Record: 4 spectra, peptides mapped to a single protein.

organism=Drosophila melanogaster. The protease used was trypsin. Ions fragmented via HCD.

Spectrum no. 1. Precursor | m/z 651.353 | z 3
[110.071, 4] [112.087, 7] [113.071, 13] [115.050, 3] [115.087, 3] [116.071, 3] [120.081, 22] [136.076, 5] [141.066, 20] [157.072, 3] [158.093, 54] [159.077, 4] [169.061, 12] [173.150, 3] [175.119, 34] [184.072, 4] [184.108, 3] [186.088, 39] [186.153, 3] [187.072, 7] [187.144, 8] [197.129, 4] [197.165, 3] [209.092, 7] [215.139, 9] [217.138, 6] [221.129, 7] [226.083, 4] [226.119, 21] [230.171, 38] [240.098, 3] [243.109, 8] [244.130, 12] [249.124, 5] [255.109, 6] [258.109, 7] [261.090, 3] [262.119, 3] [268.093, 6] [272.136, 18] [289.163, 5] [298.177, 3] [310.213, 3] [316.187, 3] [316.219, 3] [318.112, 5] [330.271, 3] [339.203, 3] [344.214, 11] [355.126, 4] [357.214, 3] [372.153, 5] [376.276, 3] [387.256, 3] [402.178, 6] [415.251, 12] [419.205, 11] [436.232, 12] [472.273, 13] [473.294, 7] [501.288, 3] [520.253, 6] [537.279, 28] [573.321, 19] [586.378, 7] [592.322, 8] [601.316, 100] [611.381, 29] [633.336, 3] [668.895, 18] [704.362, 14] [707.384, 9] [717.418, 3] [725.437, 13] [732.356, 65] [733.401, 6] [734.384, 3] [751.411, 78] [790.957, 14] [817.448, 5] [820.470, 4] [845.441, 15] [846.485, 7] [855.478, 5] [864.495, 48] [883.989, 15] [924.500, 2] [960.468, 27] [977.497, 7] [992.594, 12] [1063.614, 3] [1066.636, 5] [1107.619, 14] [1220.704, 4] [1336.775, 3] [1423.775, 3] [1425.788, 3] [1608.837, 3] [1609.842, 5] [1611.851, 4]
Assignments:
y1 +R 175.119
y2 +N 289.163
y3 +F 436.232
y4 +T 537.279
y6 +TL 751.411
y7 +L 864.495
y8++ +K[+229.1629] 611.381
y9 +D 1336.775
y9++ 668.895
y10++ +I 725.437
y11++ +M 790.957
y12++ +E 855.478
y13++ +G 883.989
b2 +NA 186.088
b3 +G 243.109
b4 +E 372.153
y2-NH3 272.136
y3-NH3 419.205
y4-NH3 520.253
y5-NH3 633.336
y6-H2O 733.401
y6-NH3 734.384
y7-H2O 846.485
b2-NH3 169.061
b3-NH3 226.083
b4-NH3 355.126
b9-H2O++ 592.322
a2 158.093
int(GE-CO) 159.077
int(GE) 187.072
int(LT-CO) 187.144
int(LT-H2O) 197.129
int(LT) 215.139
int(TF-CO) 221.129
int(AGE-H2O) 240.098
int(TF) 249.124
int(AGE) 258.109
int(EM) 261.090
int(FN) 262.119
int(TLT-H2O) 298.177
int(TLT) 316.187
int(GEM) 318.112
int(DK[+229.1629]) 473.294
int(IDK[+229.1629]) 586.378
int(MIDK[+229.1629]) 717.418
imm R-NH3 112.087
imm F 120.081
intact tag 230.171
Candidate peptides:
  NAGEMIDK[+229.1629]LTLTFNR | 0.99

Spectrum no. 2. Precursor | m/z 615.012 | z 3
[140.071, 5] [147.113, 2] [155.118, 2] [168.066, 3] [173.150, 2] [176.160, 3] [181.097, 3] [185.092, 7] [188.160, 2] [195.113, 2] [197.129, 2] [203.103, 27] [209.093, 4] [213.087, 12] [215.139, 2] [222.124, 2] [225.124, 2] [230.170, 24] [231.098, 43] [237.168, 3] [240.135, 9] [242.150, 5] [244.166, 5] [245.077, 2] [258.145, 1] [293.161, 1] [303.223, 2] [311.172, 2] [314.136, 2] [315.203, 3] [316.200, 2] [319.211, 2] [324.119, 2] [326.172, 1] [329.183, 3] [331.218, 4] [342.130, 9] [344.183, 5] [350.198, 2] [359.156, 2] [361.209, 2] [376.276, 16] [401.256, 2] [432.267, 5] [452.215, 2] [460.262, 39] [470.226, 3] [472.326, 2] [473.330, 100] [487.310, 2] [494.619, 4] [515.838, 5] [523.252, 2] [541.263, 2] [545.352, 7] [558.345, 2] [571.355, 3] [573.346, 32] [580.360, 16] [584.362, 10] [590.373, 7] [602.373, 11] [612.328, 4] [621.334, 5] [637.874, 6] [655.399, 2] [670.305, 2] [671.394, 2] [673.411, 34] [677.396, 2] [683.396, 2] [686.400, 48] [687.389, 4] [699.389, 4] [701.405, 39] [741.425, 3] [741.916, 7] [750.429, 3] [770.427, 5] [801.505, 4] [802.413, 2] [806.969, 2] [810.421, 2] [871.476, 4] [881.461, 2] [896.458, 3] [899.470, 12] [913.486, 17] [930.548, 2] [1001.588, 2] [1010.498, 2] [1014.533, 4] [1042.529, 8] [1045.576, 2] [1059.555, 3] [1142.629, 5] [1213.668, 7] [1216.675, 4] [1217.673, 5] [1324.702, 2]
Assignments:
y1 +K[+229.1629] 376.276
y2 +P 473.330
y2++ 237.168
y3 +E 602.373
y4 +A 673.411
y5++ +K[+229.1629] 515.838
y6++ +E 580.360
y7++ +D 637.874
y8++ +P 686.400
y9++ +Q 750.429
y10++ +I 806.969
b2 +TE 231.098
b3 +I 344.183
b9++ 621.334
y3-H2O 584.362
y4-H2O 655.399
y6-H2O++ 571.355
y8-H2O++ 677.396
y9-H2O++ 741.425
y9-NH3++ 741.916
b2-H2O 213.087
b3-H2O 326.172
b9-H2O++ 612.328
a2 203.103
int(IQ) 242.150
int(DE) 245.077
int(PDE-H2O) 324.119
int(PDE) 342.130
int(EK[+229.1629]) 487.310
int(EK[+229.1629]A) 558.345
int(EK[+229.1629]AE) 687.389
int(PDEK[+229.1629]) 699.389
int(PDEK[+229.1629]A) 770.427
int(PDEK[+229.1629]AE) 899.470
intact tag 230.170
Candidate peptides:
  TEIQPDEK[+229.1629]AEPK[+229.1629] | 0.99

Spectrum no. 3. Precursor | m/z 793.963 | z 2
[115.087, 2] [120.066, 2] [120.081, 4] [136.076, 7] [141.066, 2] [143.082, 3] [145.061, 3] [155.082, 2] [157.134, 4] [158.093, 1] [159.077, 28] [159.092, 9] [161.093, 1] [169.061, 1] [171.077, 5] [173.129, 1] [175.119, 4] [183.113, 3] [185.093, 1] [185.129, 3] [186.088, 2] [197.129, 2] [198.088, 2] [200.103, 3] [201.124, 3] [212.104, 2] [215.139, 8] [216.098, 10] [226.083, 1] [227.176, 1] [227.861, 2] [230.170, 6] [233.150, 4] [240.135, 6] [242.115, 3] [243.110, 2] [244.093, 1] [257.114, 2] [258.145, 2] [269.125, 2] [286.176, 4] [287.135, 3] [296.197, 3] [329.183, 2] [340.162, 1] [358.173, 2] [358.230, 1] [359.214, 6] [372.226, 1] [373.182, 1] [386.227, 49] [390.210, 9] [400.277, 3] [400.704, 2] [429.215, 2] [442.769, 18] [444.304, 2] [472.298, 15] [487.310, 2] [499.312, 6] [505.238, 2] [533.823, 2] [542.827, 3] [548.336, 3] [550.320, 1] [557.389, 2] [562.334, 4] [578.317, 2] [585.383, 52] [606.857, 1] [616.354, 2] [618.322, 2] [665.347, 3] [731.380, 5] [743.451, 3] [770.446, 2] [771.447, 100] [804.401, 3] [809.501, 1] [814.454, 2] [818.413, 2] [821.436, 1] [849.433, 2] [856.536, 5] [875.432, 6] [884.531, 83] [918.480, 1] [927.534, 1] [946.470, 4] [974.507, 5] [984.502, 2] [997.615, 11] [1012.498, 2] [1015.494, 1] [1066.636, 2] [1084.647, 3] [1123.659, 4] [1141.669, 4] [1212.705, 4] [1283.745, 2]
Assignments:
y1 +T 120.066
y2 +L 233.150
b1 +[+229.1629]-E 359.214
b2 +L 472.298
b3 +I 585.383
b4 +E[+57.0215] 771.447
b5 +I 884.531
b6 +I 997.615
b7 +S 1084.647
b8 +G 1141.669
b9 +A 1212.705
b10 +A 1283.745
y2-H2O 215.139
y3-H2O 286.176
b7-H2O 1066.636
b8-H2O 1123.659
a2 444.304
a3 557.389
a4 743.451
a5 856.536
int(AA-CO) 115.087
int(AA) 143.082
int(SG) 145.061
int(AL-CO) 157.134
int(IS-CO) 173.129
int(IS-H2O) 183.113
int(AL) 185.129
int(SGA-H2O) 198.088
int(GAA) 200.103
int(IS) 201.124
int(SGA) 216.098
int(LI) 227.176
int(ISG-H2O) 240.135
int(ISG) 258.145
int(SGAA) 287.135
int(ISGA) 329.183
intact tag 230.170
Candidate peptides:
  [+229.1629]-ELIE[+57.0215]IISGAAALT | 0.90

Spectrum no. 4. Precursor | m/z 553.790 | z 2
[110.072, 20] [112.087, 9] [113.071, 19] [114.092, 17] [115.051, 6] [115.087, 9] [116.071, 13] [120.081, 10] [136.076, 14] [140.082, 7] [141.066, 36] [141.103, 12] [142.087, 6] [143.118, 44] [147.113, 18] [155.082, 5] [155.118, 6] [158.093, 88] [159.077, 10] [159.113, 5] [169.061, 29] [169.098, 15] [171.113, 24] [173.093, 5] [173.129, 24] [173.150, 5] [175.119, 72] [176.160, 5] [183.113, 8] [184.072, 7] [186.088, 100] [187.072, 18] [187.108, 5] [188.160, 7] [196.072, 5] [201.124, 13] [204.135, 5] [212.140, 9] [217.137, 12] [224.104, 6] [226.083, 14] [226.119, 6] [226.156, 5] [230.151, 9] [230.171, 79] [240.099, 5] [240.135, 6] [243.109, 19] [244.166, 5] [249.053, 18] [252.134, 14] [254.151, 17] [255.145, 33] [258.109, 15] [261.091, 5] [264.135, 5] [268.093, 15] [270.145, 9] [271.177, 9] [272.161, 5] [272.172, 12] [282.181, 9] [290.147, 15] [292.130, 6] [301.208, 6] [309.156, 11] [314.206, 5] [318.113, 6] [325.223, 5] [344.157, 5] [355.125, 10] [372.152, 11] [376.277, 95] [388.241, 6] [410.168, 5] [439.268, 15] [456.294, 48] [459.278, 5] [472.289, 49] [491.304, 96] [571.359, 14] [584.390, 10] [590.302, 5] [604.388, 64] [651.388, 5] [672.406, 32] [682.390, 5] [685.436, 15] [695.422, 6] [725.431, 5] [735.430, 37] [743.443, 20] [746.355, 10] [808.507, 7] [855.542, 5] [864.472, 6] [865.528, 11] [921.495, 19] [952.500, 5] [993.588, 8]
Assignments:
y1 +K[+229.1629] 376.277
y2 +D 491.304
y3 +I 604.388
y4 +M 735.430
y5 +E 864.472
y6 +G 921.495
b2 +NA 186.088
b3 +G 243.109
b4 +E 372.152
b2-NH3 169.061
b3-NH3 226.083
b4-NH3 355.125
a2 158.093
a4 344.157
int(AGE-H2O) 240.099
int(AGE) 258.109
int(GEM) 318.113
intact tag 230.171
Candidate peptides:
  NAGEMIDK[+229.1629] | 0.99

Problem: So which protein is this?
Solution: ATP synthase subunit gamma, mitochondrial (ATPsyngamma, O01666).

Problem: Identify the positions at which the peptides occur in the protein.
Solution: TEIQPDEKAEPK (81-92), NAGEMIDK (262-269), NAGEMIDKLTLTFNR (262-276), ELIEIISGAAALT (285-297).

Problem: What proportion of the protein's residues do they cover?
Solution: 40 of its 297 residues (13%).